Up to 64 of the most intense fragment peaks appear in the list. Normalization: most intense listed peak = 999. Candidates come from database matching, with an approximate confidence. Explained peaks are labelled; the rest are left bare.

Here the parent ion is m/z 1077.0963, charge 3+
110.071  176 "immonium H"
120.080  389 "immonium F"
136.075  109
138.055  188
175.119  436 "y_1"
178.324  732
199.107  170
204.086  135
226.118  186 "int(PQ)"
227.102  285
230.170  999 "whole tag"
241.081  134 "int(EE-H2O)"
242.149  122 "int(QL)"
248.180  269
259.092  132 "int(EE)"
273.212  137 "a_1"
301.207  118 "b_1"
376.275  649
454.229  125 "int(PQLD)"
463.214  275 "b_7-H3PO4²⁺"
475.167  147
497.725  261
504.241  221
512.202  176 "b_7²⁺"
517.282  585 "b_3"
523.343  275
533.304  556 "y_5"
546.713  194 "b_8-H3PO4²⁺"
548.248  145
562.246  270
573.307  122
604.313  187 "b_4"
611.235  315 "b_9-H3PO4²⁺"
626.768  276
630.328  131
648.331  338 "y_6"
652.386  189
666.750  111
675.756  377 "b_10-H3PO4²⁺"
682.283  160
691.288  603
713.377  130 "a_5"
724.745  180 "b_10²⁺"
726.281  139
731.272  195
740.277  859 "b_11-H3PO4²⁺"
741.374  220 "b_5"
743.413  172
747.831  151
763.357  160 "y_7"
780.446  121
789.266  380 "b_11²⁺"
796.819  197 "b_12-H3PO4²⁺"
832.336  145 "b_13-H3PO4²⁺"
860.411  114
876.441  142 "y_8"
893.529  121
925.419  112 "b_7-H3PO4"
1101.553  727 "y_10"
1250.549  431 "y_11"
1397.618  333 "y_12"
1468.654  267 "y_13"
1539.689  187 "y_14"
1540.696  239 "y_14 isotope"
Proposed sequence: (tmt)-ATDSHS(ph)DS(ph)EEELAAFC(mmts)PQLDDSTVAR, probability 90%
Mods: a TMT 6/10/11-plex tag on the N-terminus, phosphorylation on S6, phosphorylation on S8 and methylthio (MMTS) blocking on C16; Elemental formula: C123[13C]4H200N33[15N]O56P2S2; Theoretical neutral mass: 3228.2869 Da; Precursor error: -6.1 ppm; Matched intensity: 62%; Bond coverage: 17 of 25; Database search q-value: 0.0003; Precursor neutral mass: 3228.267 Da; Order not fixed by the main ion series: T2-D3, S6-D7, S8-E10, P17-Q18, S22-A25

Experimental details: The sample under study is from Mus musculus. The sample: strain: C57BL/6J; material: quadriceps muscle; extract: TiO2 phosphopeptide enrichment (acetyl-lysine flow-through); sex: female; mixed groups: young, aged, aged + Corylin, pooled reference. Digestion protease: trypsin. The mass spectrometer used for acquisition was Orbitrap Fusion Lumos.